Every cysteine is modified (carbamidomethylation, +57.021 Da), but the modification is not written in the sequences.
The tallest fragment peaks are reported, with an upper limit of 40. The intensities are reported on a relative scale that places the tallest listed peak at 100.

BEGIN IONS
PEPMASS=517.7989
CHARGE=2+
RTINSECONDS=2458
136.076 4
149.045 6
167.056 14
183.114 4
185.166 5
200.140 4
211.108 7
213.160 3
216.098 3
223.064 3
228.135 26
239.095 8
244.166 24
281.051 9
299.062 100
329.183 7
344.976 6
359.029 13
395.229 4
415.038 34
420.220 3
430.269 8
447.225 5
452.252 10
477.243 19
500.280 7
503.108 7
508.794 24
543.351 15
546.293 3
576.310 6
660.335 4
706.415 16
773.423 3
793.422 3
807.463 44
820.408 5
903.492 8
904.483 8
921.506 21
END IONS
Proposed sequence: INTYISVPK (99%)
PTMs: none; Mass error: +2.4 ppm; Explained intensity: 47%; Protein match: Trafficking protein particle complex subunit 5 (TRAPPC5, Q8IUR0); Protein's organism: Homo sapiens; Stretches of unproven order: S6-V7, P8-K9
Interpreted peaks: y7 (807.463), b2 (228.135), y2 (244.166), parent-H2O^2 (508.794), y8 (921.506), y6 (706.415), y5 (543.351), y8-H2O^2 (452.252), y4 (430.269), y8-NH3 (904.483), y8-H2O (903.492), b3 (329.183), b2-NH3 (211.108), immonium Y (136.076), y7-H2O^2 (395.229), a2 (200.140), NT internal (216.098), b7-H2O (773.423)

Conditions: The biological source of the sample is Homo sapiens. The fragments were produced by HCD.